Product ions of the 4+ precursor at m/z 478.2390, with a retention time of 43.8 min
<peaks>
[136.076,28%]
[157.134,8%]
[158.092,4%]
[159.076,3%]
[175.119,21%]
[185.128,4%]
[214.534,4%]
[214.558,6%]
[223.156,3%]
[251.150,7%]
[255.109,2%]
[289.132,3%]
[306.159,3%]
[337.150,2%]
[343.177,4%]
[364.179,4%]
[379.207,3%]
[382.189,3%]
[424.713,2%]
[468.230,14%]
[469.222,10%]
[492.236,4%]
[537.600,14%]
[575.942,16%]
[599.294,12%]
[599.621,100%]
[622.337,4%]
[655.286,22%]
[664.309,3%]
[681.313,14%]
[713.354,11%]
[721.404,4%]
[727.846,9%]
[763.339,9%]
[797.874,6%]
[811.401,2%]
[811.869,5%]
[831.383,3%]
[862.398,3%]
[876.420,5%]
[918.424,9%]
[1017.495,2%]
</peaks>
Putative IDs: {"IADRGAEYVSAREWMR": "99%"}
PTMs: none
Monoisotopic mass: 1908.9265 Da
Precursor error: +0.2 ppm
Backbone bonds with an ion: 11 of 15
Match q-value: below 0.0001
Observed mass: 1908.927 Da
Order not fixed by the main ion series: G5-E7, A11-E13
Assigned peaks:
m/z 175.119: y1 +R
m/z 306.159: y2 +M
m/z 492.236: y3 +W
m/z 424.713: y6^2 +ARE
m/z 468.230: y7^2 +S
m/z 599.294: y9^2 +YV
m/z 727.846: y12^2 +GAE
m/z 537.600: y13^3 +R
m/z 575.942: y14^3 +D
m/z 599.621: y15^3 +A
m/z 185.128: b2 +IA
m/z 713.354: b7
m/z 876.420: b8 +Y
m/z 158.092: y1-17
m/z 289.132: y2-17
m/z 918.424: y7-17
m/z 1017.495: y8-17
m/z 157.134: a2
m/z 159.076: internal SA
m/z 136.076: Y immonium
Further peaks fit a co-eluting peptide: HIMGQNVADYMR/3 at m/z 478.89, with b2 251.150, b3 382.189, y3 469.222, y5 655.286, b6 681.313

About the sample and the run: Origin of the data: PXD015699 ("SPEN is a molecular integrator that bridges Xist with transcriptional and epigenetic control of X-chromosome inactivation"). organism=Mus musculus. Conditions of this sample: material: nuclear extract; extract: GFP-trap immunoprecipitate. Protein cleavage by trypsin. Instrument: Q Exactive HF-X, HCD.